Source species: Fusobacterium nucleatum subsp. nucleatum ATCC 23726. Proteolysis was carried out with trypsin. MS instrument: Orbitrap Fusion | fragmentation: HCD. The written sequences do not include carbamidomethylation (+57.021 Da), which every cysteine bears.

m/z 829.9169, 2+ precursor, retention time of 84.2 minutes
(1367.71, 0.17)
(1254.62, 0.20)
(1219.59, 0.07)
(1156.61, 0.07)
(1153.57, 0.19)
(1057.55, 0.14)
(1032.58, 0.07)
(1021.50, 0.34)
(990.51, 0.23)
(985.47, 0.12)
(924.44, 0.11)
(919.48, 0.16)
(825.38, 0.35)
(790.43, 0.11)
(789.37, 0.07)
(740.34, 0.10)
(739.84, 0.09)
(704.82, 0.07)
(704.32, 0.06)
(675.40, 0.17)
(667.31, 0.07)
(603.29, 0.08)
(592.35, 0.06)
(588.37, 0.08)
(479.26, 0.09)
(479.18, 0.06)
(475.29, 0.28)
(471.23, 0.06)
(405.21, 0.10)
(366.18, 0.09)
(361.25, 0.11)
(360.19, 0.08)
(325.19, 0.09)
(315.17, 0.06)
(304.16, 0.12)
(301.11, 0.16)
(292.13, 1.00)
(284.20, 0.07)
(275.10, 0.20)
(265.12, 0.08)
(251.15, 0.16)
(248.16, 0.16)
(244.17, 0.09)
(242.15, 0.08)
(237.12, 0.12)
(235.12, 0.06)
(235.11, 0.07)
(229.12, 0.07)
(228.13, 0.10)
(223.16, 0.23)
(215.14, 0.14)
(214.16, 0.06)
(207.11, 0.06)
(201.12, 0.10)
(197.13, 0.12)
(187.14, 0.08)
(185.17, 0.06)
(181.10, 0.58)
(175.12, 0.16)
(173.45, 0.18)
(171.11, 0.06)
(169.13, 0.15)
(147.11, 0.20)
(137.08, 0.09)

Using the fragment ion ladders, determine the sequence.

Neutral precursor mass: 1657.819 Da, from m/z 829.9169 at charge 2+.

y series from the C-terminal end, starting value H2O + H+ (19.018):
y1 147.11: +128.09 = K
y2 248.16: +101.05 = T
y3 361.25: +113.09 = L/I
y4 475.29: +114.04 = N
y5 588.37: +113.08 = L/I
y6 675.40: +87.03 = S
y7 790.43: +115.03 = D
y8 919.48: +129.05 = E
y9 990.51: +71.03 = A
y10 1153.57: +163.06 = Y
y11 1254.62: +101.05 = T
y12 1367.71: +113.09 = L/I
Gap from the last y ion to MH+: 291.12 = a gap that fits Q + Y (order open)

With a proton (1.007) as the starting point, the b ladder from the N-terminus reads:
b2 292.13: +291.12 = a gap that fits Q + Y (order open)
b3 405.21: +113.08 = L/I

What the steps support is [gap 291.12]LTYAEDSLNLTK; they leave the rest open. Read L as L or I.

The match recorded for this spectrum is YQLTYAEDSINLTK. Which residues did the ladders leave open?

YQ weighs 291.122, for the gap of 291.12.
Total: 1657.820 Da calculated, 1657.819 Da from the precursor.

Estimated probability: 0.99
Peak annotations: 147.11 [y1], 248.16 [y2], 361.25 [y3], 475.29 [y4], 588.37 [y5], 675.40 [y6], 790.43 [y7], 919.48 [y8], 990.51 [y9], 1153.57 [y10], 1254.62 [y11], 1367.71 [y12], 292.13 [b2], 405.21 [b3], 275.10 [b2-17], 315.17 [internal SIN], 479.18 [internal YAED]
Probably mixed in: HIDLLSDQTSCHAVYDGGYCPVGTSFEER (4+), giving 175.12 [y1], 251.15 [b2], 304.16 [y2], 366.18 [b3], 479.26 [b4], 592.35 [b5], 667.31 [y5], 825.38 [y7], 924.44 [y8], 1021.50 [y9]